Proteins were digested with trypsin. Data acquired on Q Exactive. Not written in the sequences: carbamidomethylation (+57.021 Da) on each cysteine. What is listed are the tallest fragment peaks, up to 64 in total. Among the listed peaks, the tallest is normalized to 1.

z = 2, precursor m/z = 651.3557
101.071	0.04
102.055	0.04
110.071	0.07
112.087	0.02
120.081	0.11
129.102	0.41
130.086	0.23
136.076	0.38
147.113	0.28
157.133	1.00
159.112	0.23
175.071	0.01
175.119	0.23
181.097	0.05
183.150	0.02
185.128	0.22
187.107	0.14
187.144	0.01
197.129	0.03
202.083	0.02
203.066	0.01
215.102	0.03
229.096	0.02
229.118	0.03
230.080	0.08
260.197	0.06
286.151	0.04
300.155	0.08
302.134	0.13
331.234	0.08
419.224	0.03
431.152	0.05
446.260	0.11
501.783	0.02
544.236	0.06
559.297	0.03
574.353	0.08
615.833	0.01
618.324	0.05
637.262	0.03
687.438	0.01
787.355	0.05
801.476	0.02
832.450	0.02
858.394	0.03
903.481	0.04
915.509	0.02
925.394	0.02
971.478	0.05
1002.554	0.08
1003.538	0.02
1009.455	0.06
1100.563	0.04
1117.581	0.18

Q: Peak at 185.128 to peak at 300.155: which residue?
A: The two peaks differ by 115.027; this matches aspartate (D), residue mass 115.027.

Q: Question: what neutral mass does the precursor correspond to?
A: (m/z − 1.00728) × 2 = 1300.697 Da.

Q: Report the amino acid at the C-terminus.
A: The residue is lysine (K).

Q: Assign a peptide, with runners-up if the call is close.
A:
1. AIDSNNLKDALK - 99%

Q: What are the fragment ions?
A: 147.113: y1; 260.197: y2; 331.234: y3; 446.260: y4; 574.353: y5; 687.438: y6; 801.476: y7; 1002.554: y9; 501.783: y9(2+); 1117.581: y10; 559.297: y10(2+); 615.833: y11(2+); 185.128: b2; 300.155: b3; 971.478: b9; 129.102: y1-H2O; 130.086: y1-NH3; 1100.563: y10-NH3; 157.133: a2; 175.071: int DS-CO; 202.083: int SN; 203.066: int DS; 229.118: int ID; 431.152: int DSNN